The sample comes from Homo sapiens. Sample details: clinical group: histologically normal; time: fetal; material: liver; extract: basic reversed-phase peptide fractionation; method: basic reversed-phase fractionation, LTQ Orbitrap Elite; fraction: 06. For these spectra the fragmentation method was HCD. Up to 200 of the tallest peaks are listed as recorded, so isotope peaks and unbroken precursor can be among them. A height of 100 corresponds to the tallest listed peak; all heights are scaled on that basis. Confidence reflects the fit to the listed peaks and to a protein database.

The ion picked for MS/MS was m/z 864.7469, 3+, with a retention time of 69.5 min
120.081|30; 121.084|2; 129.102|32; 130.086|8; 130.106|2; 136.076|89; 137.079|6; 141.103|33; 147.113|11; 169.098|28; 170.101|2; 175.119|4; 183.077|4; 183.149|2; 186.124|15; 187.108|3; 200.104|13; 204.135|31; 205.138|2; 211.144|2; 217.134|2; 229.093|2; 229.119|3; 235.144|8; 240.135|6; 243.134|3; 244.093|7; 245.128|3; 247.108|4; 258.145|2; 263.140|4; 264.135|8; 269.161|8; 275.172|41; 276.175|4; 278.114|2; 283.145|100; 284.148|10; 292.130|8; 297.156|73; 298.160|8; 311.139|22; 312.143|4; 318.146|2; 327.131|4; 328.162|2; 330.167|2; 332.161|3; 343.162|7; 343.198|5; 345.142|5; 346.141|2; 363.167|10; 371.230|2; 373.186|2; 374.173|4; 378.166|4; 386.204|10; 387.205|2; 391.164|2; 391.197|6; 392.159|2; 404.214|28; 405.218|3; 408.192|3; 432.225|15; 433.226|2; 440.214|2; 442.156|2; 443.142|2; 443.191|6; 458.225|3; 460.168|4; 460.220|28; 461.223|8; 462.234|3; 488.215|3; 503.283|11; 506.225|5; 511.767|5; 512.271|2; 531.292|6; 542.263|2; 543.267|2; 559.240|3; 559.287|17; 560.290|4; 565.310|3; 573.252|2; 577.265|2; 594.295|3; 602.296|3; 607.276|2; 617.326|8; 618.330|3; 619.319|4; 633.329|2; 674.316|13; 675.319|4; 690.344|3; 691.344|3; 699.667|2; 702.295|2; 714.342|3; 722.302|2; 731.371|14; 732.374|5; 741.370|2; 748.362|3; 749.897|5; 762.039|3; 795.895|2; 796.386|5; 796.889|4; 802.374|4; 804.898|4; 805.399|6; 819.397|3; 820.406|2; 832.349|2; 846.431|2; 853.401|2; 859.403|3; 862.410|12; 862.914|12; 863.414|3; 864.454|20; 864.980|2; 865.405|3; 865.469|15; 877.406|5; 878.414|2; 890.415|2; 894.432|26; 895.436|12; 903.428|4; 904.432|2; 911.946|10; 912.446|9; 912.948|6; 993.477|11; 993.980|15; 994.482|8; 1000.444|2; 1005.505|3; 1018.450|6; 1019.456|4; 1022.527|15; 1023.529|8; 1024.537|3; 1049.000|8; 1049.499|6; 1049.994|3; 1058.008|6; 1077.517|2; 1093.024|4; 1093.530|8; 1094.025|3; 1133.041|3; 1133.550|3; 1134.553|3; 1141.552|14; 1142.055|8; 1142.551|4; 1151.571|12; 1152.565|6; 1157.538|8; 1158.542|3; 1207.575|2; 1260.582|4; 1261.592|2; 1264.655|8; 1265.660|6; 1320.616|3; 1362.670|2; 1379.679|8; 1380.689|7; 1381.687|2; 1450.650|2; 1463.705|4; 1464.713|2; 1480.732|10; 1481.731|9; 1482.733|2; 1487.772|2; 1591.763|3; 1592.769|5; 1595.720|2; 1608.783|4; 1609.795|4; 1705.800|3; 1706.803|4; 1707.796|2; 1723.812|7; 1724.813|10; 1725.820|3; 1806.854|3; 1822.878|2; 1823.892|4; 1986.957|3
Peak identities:
mz,ion
147.113,y1 +K
204.135,y2 +G
275.172,y3 +A
404.214,y4 +E
503.283,y5 +V
617.326,y6 +N
731.371,y7 +N
894.432,y8 +Y
1022.527,y9 +K
511.767,y9(2+)
1151.571,y10 +E
1264.655,y11 +L
1379.679,y12 +D
690.344,y12(2+)
1480.732,y13 +T
1608.783,y14 +Q
804.898,y14(2+)
1723.812,y15 +D
862.410,y15(2+)
1822.878,y16 +V
911.946,y16(2+)
993.477,y17(2+) +Y
1093.024,y19(2+) +AQ
1141.552,y20(2+) +P
311.139,b2 +YF
408.192,b3 +P
129.102,y1-18
130.086,y1-17
186.124,y2-18
187.108,y2-17
258.145,y3-17
386.204,y4-18
714.342,y7-17
877.406,y8-17
1005.505,y9-17
1134.553,y10-17
1463.705,y13-17
1591.763,y14-17
795.895,y14-18(2+)
796.386,y14-17(2+)
1705.800,y15-18
1706.803,y15-17
853.401,y15-18(2+)
903.428,y16-17(2+)
1049.000,y18-17(2+)
1133.041,y20-17(2+)
283.145,a2
141.103,int(PA-28)
169.098,int(PA)
200.104,int(AQ)
217.134,int(FP-28)
229.093,int(NN)
229.119,int(DL)
235.144,int(YV-28)
243.134,int(LE)
244.093,int(DQ)
245.128,int(FP)
263.140,int(YV)
264.135,int(QY-28)
278.114,int(YN)
292.130,int(QY)
297.156,int(PAQ)
327.131,int(DQT-18)
328.162,int(NNV)
330.167,int(TDL)
343.162,int(VDQ)
345.142,int(DQT)
363.167,int(AQY)
371.230,int(LEK)
378.166,int(YVD)
391.197,int(QYV)
392.159,int(YNN)
458.225,int(QTDL)
460.168,int(DQTD)
460.220,int(PAQY)
462.234,int(AQYV)
506.225,int(QYVD)
559.287,int(PAQYV)
674.316,int(PAQYVD)
120.081,F immonium
136.076,Y immonium
121.084,F immonium 13C
130.106,y1-18 13C
137.079,Y immonium 13C
170.101,int(PA) 13C
205.138,y2 13C
276.175,y3 13C
284.148,a2 13C
298.160,int(PAQ) 13C
312.143,b2 13C
387.205,y4-18 13C
405.218,y4 13C
461.223,int(PAQY) 13C
512.271,y9(2+) 13C
560.290,int(PAQYV) 13C
618.330,y6 13C
675.319,int(PAQYVD) 13C
732.374,y7 13C
796.889,y14-17(2+) 13C
805.399,y14(2+) 13C
862.914,y15(2+) 13C
863.414,y15(2+) 13C2
878.414,y8-17 13C
895.436,y8 13C
912.446,y16(2+) 13C
912.948,y16(2+) 13C2
993.980,y17(2+) 13C
994.482,y17(2+) 13C2
1023.529,y9 13C
1024.537,y9 13C2
1049.499,y18-17(2+) 13C
1049.994,y18-17(2+) 13C2
1093.530,y19(2+) 13C
1094.025,y19(2+) 13C2
1133.550,y20-17(2+) 13C
1142.055,y20(2+) 13C
1142.551,y20(2+) 13C2
1152.565,y10 13C
1265.660,y11 13C
1380.689,y12 13C
1381.687,y12 13C2
1464.713,y13-17 13C
1481.731,y13 13C
1482.733,y13 13C2
1592.769,y14-17 13C
1609.795,y14 13C
1707.796,y15-17 13C
1724.813,y15 13C
1725.820,y15 13C2
1823.892,y16 13C
Hits:
  YFPAQYVDQTDLEKYNNVEAGK (confidence 0.99)
Molecular formula: C117H170N28O39
Monoisotopic mass: 2591.2180 Da
Mass error: +0.3 ppm
Bond coverage: 19 of 21
Source protein: Hydroxymethylglutaryl-CoA synthase, mitochondrial (HMGCS2, P54868)
Protein positions: 62-83
Protein's organism: Homo sapiens
Residues the ladder does not order: Y1-F2, A4-Q5